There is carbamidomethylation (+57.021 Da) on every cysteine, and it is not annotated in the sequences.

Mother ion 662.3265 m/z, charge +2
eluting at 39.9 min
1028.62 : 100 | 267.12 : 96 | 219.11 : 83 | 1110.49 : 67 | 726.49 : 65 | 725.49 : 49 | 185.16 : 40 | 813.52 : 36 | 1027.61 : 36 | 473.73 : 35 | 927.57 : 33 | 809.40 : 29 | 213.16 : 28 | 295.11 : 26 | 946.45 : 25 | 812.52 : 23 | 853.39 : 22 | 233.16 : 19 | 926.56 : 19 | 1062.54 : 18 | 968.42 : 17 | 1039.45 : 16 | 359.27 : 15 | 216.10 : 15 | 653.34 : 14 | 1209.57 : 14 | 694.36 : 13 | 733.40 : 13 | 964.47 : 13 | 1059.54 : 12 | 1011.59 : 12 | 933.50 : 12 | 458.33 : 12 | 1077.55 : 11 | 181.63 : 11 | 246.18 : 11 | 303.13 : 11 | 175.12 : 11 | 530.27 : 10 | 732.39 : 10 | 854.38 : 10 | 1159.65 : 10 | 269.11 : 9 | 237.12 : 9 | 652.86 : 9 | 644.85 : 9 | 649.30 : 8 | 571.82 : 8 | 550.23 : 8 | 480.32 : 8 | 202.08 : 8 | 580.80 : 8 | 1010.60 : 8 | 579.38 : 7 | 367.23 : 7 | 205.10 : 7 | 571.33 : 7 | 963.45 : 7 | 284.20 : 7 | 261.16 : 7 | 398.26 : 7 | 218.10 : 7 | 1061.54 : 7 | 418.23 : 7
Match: YTLHDFQIMR
Reliability: 0.90
PTMs: none
Elemental formula: C60H90N16O16S
Monoisotopic mass: 1322.6441 Da
Backbone bonds with an ion: 6 of 9
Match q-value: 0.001
From protein: cAMP-dependent protein kinase type 2 (TPK2, P06245)
Organism: Saccharomyces cerevisiae
Residues the ladder does not order: F6-M9
What each peak is:
- 473.73: y7^2
- 809.40: y6
- 946.45: y7
- 694.36: y5
- 1059.54: y8
- 175.12: y1
- 530.27: y8^2
- 237.12: a2
- 580.80: y9^2

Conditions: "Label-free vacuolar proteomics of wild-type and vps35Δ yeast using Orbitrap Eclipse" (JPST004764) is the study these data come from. Sample species: Saccharomyces cerevisiae. Sample details: strain: BY4741; material: isolated vacuoles; genotype: vps35 deletion; time: stationary phase. Digestion enzyme: trypsin. Spectra from Orbitrap Eclipse, fragmentation method HCD.